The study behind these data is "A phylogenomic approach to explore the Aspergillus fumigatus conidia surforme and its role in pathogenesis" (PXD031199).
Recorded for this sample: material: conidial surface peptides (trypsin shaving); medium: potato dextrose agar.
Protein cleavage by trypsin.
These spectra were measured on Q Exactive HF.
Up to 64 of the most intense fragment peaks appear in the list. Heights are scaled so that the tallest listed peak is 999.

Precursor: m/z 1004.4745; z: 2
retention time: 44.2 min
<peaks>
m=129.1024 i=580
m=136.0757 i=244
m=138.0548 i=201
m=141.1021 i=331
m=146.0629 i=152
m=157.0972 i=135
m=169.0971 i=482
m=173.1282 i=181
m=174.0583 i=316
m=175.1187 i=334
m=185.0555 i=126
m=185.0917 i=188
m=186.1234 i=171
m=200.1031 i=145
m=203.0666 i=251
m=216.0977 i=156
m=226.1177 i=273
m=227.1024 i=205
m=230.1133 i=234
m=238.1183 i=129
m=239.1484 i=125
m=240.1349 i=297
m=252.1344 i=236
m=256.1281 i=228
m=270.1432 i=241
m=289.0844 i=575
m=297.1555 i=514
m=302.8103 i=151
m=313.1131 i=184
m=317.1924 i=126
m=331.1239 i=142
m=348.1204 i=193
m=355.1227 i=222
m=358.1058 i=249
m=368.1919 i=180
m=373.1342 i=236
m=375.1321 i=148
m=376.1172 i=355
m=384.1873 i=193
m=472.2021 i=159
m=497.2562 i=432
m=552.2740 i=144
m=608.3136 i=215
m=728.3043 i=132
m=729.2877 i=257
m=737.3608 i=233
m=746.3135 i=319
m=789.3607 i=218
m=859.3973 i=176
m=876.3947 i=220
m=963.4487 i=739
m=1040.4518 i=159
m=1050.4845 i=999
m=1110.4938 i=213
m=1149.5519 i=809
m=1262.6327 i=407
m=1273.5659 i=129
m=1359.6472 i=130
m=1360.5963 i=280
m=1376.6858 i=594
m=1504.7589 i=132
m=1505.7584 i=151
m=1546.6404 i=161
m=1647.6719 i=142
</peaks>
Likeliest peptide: (+42.01)-MDSQKNIVSPEEYQAAR (0.99)
Modified residues: acetylation on the N-terminus
Molecular formula: C84H134N24O31S
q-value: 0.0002
Order taken from the database: Q4-K5, P10-E11, Y13-Q14
Annotated peaks: 1050.4845 (y9) | 1149.5519 (y10) | 963.4487 (y8) | 1376.6858 (y12) | 289.0844 (b2) | 1262.6327 (y11) | 376.1172 (b3) | 175.1187 (y1) | 746.3135 (b6) | 174.0583 (b1) | 729.2877 (b6-NH3) | 203.0666 (int. DS) | 358.1058 (b3-H2O) | 136.0757 (imm. Y) | 737.3608 (y6) | 608.3136 (y5) | 227.1024 (int. PE) | 348.1204 (a3) | 185.0917 (int. SP) | 313.1131 (int. DSQ-H2O) | 859.3973 (b7) | 216.0977 (int. SQ) | 146.0629 (a1) | 200.1031 (int. QA) | 331.1239 (int. DSQ) | 157.0972 (int. SP-CO) | 728.3043 (b6-H2O) | 1359.6472 (y12-NH3) | 185.0555 (int. DS-H2O) | 317.1924 (y3)